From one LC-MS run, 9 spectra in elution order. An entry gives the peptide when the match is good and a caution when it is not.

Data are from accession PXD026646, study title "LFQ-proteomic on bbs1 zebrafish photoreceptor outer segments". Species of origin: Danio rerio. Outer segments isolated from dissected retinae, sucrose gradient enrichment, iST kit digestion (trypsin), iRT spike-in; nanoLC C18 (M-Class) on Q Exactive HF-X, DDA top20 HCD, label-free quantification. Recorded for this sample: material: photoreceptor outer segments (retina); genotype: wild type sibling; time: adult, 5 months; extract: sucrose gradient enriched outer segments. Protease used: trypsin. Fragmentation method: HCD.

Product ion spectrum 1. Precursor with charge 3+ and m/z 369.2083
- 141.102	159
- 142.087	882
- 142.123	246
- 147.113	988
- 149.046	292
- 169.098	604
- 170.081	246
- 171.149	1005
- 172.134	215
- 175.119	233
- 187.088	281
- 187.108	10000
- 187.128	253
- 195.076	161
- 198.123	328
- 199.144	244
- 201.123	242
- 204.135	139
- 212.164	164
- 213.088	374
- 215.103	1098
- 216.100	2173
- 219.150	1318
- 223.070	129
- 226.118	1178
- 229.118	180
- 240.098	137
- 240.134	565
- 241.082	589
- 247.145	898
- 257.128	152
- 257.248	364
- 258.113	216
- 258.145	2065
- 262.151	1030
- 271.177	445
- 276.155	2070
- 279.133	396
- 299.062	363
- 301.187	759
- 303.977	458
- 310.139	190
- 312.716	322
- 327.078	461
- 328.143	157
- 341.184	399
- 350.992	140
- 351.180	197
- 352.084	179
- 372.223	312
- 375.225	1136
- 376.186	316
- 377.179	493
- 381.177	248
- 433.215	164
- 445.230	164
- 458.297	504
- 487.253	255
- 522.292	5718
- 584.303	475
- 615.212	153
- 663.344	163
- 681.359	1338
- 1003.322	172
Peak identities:
* 147.113 = y1
* 204.135 = y2
* 301.187 = y3
* 372.223 = y4
* 487.253 = y5
* 584.303 = y6
* 681.359 = y7
* 341.184 = y7^2+
* 199.144 = b2
* 187.108 = y2-17
* 663.344 = y7-18
* 445.230 = y9-17^2+
* 171.149 = a2
* 226.118 = int APG
* 310.139 = int PPD
* 381.177 = int PPDA
Candidate: VVPQPPDAPGK picked at isotope +1 (prob. 99%)
Modified residues: none
From protein: Uncharacterized protein cngb1a isoform X1 (cngb1a, A0A8M3AS70)
Taxon: Danio rerio

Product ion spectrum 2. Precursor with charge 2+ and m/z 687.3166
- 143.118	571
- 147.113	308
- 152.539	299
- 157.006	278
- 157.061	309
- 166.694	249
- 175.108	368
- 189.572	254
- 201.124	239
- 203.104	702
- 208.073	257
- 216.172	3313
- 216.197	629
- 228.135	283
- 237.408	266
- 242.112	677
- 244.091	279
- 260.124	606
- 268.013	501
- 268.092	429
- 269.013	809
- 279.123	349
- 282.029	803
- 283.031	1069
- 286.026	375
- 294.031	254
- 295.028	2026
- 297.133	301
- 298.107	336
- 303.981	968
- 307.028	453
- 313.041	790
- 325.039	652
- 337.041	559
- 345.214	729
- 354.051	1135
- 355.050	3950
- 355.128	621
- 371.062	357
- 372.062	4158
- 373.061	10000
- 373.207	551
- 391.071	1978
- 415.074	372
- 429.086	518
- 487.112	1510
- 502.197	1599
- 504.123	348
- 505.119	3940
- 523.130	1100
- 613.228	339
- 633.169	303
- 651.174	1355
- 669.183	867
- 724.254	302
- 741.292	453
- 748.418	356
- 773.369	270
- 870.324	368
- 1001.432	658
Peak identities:
* 147.113 = y1
* 298.107 = y2
* 355.128 = y3
* 502.197 = y4
* 1001.432 = y8
* 203.104 = b2
* 260.124 = b3
* 373.207 = b4
* 613.228 = y5-17
* 741.292 = y6-18
* 870.324 = y7-18
* 242.112 = b3-18
* 175.108 = a2
* 345.214 = a4
Candidate: TTGIIEEQFGC(triox)K (prob. 35%)

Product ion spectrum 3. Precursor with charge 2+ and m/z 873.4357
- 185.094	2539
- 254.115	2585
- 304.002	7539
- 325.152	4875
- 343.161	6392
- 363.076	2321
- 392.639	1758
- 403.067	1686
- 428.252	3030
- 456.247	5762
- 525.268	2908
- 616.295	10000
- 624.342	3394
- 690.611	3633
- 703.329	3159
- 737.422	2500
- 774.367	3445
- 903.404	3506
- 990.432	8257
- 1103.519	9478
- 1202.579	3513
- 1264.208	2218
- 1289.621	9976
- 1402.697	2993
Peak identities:
* 616.295 = y5
* 703.329 = y6
* 774.367 = y7
* 903.404 = y8
* 990.432 = y9
* 1103.519 = y10
* 1202.579 = y11
* 1289.621 = y12
* 1402.697 = y13
* 185.094 = b2
* 343.161 = b4
* 456.247 = b5
* 254.115 = b3-18
* 325.152 = b4-18
* 525.268 = b6-18
* 624.342 = b7-18
* 737.422 = b8-18
* 428.252 = a5
Candidate: SPSAISVISEASPEENK picked at isotope +1 (prob. 99%)
Modified residues: none
From protein: Rp1-like 1b (rp1l1b, E7F542)
Taxon: Danio rerio

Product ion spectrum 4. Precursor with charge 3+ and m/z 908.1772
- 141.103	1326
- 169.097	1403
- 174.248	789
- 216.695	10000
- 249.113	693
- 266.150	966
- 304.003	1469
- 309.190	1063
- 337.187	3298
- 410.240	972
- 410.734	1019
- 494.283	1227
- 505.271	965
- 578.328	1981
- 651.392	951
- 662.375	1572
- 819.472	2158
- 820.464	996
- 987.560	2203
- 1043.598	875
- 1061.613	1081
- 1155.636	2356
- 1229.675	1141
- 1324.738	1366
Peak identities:
* 819.472 = y9
* 410.240 = y9^2+
* 987.560 = y11
* 494.283 = y11^2+
* 1155.636 = y13
* 578.328 = y13^2+
* 662.375 = y15^2+
* 1229.675 = b14
* 1043.598 = b12-18
* 266.150 = int PAP
* 337.187 = int PAPA
Candidate: IIGGPTVGPTPAPAPAPAPAPAPAPAPAPAK picked at isotope +2 (prob. 60%)

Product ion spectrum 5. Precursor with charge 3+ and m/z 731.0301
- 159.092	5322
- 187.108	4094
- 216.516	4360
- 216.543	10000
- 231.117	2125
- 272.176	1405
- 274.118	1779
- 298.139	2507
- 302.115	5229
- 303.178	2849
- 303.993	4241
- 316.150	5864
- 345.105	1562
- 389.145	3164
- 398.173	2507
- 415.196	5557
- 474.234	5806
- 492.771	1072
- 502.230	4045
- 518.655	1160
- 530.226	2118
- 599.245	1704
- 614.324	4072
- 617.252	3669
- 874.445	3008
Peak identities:
* 303.178 = y2
* 614.324 = y5
* 874.445 = y7
* 231.117 = b2
Candidate: VMVATQEQMNLAM(ox)LPVDQR picked at isotope +1 (prob. 60%)

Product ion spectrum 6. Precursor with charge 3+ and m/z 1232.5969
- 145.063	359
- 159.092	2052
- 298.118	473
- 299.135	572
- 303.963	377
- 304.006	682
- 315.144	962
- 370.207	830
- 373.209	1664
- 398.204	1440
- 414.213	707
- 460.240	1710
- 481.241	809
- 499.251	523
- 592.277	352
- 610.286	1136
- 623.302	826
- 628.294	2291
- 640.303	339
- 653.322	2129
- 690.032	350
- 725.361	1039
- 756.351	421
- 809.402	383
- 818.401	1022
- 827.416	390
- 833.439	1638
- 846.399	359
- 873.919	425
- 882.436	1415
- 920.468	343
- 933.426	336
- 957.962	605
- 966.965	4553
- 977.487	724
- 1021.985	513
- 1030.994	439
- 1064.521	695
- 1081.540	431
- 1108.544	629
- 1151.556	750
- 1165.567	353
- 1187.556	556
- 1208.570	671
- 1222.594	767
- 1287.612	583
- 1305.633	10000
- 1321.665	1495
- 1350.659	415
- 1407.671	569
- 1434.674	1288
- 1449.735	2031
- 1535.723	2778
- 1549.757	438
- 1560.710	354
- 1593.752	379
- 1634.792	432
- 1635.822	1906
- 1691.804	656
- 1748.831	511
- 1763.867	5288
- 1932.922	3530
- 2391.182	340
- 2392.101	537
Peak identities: no assignments
Candidate: unknown

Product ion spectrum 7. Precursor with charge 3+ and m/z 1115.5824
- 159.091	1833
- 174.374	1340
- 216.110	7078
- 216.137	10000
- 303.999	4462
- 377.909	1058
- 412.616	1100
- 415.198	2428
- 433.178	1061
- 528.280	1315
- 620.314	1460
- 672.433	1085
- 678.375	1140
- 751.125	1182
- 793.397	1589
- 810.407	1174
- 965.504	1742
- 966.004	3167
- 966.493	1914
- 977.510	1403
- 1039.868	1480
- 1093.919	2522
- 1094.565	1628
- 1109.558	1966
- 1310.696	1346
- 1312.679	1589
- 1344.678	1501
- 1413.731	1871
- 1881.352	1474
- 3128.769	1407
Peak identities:
* 1413.731 = y12
* 415.198 = b3
* 528.280 = b4
* 793.397 = b6
* 1310.696 = b10
* 965.504 = b16^2+
* 159.091 = immonium W
* 966.004 = b16^2+ 13C
Candidate: DIWIQHIQLYPEAGHKPTLTEM(ox)HNTLLK picked at isotope +2 (prob. 60%)

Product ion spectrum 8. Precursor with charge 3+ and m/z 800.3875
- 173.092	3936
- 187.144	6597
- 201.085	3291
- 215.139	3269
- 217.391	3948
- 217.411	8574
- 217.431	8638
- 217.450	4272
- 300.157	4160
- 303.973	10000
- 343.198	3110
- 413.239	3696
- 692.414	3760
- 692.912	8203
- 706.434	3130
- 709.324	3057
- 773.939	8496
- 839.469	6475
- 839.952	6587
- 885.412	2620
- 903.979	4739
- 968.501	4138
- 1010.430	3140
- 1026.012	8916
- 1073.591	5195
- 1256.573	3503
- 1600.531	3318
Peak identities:
* 692.414 = y12^2+
* 773.939 = y13^2+
* 839.469 = y14^2+
* 903.979 = y15^2+
* 968.501 = y16^2+
* 1026.012 = y17^2+
* 201.085 = b2
* 173.092 = a2
* 692.912 = y12^2+ 13C
Candidate: AEM(ox)DEEMYPTFLRPLPLSSR picked at isotope +1 (prob. 90%)
Modified residues: oxidation on M3
From protein: Retinal guanylyl cyclase 1 isoform X1 (gucy2d, A0AC58JH69)
Taxon: Danio rerio

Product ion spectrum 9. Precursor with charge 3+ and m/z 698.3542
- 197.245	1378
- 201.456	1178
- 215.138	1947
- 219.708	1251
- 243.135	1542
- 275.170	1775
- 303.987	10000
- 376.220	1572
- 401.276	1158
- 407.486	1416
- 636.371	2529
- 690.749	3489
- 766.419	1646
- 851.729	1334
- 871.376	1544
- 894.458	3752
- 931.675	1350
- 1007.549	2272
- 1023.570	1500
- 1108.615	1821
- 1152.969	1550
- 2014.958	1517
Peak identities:
* 275.170 = y3
* 376.220 = y4
* 636.371 = y6
* 894.458 = y8
* 1007.549 = y9
* 871.376 = b8
Candidate: IDVNNEGELTLEEFITGAK picked at isotope +1 (prob. 90%)
Modified residues: none
From protein: Guanylate cyclase activator 1C (guca1c, Q8UUX9)
Taxon: Danio rerio